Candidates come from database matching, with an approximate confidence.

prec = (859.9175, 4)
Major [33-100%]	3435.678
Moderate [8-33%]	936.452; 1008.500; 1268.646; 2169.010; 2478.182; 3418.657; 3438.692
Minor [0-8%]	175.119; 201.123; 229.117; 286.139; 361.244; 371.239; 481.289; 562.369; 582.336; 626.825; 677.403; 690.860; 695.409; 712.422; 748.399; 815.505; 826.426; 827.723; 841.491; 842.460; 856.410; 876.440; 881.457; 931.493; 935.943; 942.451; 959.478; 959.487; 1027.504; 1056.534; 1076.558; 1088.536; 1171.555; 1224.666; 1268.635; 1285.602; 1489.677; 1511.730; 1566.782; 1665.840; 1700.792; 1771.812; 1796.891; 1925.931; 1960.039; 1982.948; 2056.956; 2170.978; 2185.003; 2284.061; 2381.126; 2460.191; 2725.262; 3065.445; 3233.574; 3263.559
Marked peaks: 175.119 y1, 371.239 y3, 712.422 y6, 1268.646 y12, 1511.730 y15, 1771.812 y17, 935.943 y18++, 2056.956 y20, 2185.003 y21, 2284.061 y22, 2381.126 y23, 2478.182 y24, 959.478 b8, 1056.534 b9, 626.825 b11++, 690.860 b12++, 1566.782 b14, 1665.840 b15, 1796.891 b16, 1925.931 b17, 1982.948 b18, 1027.504 b19++, 2169.010 b20, 2725.262 b26, 881.457 y8-NH3, 2460.191 y24-H2O, 942.451 b8-NH3, 286.139 int(GEV)
Match: GRRPQYSNPPVQGEVMEGADNQGAGEQGRPVR (probable)
Elemental formula: C141H226N50O49S; Calculated monoisotopic mass: 3435.6450 Da; Precursor error: -1.2 ppm; Bonds covered: 15 of 31

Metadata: The sample was taken from Cricetulus griseus. Conditions of this sample: strain: CHO cells; material: cells; extract: membrane fraction. Protein digestion was performed with trypsin. Which instrument? Q Exactive HF. These are deconvoluted peaks, so an ion of higher charge, the precursor included, can appear at its 1+ m/z.